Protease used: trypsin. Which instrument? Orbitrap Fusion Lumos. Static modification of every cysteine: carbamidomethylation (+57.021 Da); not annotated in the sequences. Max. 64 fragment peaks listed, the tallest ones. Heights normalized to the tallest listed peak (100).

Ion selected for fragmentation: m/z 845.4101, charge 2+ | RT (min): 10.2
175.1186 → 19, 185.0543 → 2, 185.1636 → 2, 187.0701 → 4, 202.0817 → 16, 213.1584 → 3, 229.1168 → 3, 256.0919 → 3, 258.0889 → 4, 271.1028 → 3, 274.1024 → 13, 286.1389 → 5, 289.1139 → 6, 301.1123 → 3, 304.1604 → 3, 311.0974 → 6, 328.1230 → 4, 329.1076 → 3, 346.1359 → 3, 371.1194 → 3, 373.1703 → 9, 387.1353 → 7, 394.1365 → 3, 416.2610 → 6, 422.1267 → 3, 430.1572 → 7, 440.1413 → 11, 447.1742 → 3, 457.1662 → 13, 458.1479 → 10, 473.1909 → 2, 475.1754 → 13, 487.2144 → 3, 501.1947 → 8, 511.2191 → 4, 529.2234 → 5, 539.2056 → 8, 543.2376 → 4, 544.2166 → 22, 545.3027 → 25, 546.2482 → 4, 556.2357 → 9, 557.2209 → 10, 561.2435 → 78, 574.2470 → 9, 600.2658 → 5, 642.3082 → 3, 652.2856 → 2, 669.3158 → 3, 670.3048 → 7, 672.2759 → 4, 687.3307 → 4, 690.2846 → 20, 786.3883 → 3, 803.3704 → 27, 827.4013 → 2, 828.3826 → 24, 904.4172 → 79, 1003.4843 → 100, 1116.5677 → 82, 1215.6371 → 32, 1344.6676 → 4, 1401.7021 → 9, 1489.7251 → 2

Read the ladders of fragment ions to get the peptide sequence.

A neutral mass of 1688.806 Da follows from the precursor at m/z 845.4101 with charge 2+.

The y series is read from the C-terminus and starts from water plus a proton (19.018):
y1 175.1186: +156.1008 = R
y2 304.1604: +129.0418 = E
y4 561.2435: +257.0831 = a gap that fits C(+57.02) + P, or E + Q (order open)
y5 690.2846: +129.0411 = E
y6 803.3704: +113.0858 = L/I
y7 904.4172: +101.0468 = T
y8 1003.4843: +99.0671 = V
y9 1116.5677: +113.0834 = L/I
y10 1215.6371: +99.0694 = V
y11 1344.6676: +129.0305 = E
y12 1401.7021: +57.0345 = G
Beyond the last y ion, up to the whole peptide (MH+): 288.11 = a gap that fits C(+57.02) + K (order open)

b ions in order from the N-terminus, measured from a proton (1.007):
b2 202.0817: +201.0744 = a gap that fits N + S (order open)
b3 289.1139: +87.0322 = S
b4 346.1359: +57.0220 = G
b5 475.1754: +129.0395 = E
b6 574.2470: +99.0716 = V
b7 687.3307: +113.0837 = L/I

From these steps alone: [201.0744]SGEVLVTLE[257.0831]ER. L = Leu or Ile.

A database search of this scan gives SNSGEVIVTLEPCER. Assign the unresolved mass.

201.0744: SN, 201.075 by calculation
257.0831: PC[+57.0215], 257.083 by calculation
Whole peptide: calculated 1688.804 Da, measured 1688.806.

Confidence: 0.99
Fragment ions:
175.1186 → y1
304.1604 → y2
561.2435 → y4
690.2846 → y5
803.3704 → y6
904.4172 → y7
1003.4843 → y8
1116.5677 → y9
1215.6371 → y10
1344.6676 → y11
1401.7021 → y12
202.0817 → b2
289.1139 → b3
346.1359 → b4
475.1754 → b5
574.2470 → b6
687.3307 → b7
543.2376 → y4-H2O
544.2166 → y4-NH3
672.2759 → y5-H2O
185.0543 → b2-NH3
271.1028 → b3-H2O
328.1230 → b4-H2O
329.1076 → b4-NH3
457.1662 → b5-H2O
458.1479 → b5-NH3
556.2357 → b6-H2O
557.2209 → b6-NH3
669.3158 → b7-H2O
670.3048 → b7-NH3
546.2482 → a6
185.1636 → internal-VI-CO
187.0701 → internal-GE
213.1584 → internal-VI
229.1168 → internal-EV
256.0919 → internal-SGE-H2O
258.0889 → internal-PC
274.1024 → internal-SGE
286.1389 → internal-GEV
373.1703 → internal-SGEV
387.1353 → internal-EPC